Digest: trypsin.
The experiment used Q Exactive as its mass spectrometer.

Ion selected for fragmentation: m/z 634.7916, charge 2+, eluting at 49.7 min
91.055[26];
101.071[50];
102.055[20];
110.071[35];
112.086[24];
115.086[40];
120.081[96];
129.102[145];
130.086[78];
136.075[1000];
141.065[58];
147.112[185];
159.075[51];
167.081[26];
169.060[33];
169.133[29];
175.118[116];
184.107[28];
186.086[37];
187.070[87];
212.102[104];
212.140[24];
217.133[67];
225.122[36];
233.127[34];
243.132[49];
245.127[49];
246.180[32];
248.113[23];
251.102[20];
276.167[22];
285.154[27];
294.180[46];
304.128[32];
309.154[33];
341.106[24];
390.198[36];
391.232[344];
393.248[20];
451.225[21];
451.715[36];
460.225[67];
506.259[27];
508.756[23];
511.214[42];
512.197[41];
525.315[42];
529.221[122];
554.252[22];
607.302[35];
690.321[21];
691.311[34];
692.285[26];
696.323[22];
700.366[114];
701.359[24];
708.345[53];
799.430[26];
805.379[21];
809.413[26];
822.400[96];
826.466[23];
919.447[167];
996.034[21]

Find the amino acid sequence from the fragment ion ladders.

The precursor is at m/z 634.7916, its charge is 2+, and its neutral mass is 1267.569 Da.

y ions in order from the C-terminus, measured from water plus a proton (19.018):
y1 147.112: +128.094 = K
y2 294.180: +147.068 = F
y3 391.232: +97.052 = P
y4 506.259: +115.027 = D
y5 607.302: +101.043 = T
y6 708.345: +101.043 = T
y7 822.400: +114.055 = N
y8 919.447: +97.047 = P
Remaining mass between the last y ion and MH+: 349.13 = a mass that would fit W + Y

Partial sequence: <gap 349.13>PNTTDPFK.

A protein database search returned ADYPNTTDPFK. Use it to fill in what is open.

ADY weighs 349.127, for the gap of 349.13.
Peptide mass: 1267.572 Da (calculated).

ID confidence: 99%
Assignments: immonium Y 136.075; y3 391.232; y1 147.112; y8 919.447; y1-H2O 129.102; internal-PNTTD 529.221; internal-PN 212.102; immonium F 120.081; y7 822.400; b2 187.070; y1-NH3 130.086; internal-PF-CO 217.133; y8^2+ 460.225; y6 708.345; a2 159.075; internal-PF 245.127; y2 294.180; y8-NH3^2+ 451.715; y5 607.302; b2-H2O 169.060; internal-PN-CO 184.107; y4 506.259; y2-H2O 276.167; y8-H2O^2+ 451.225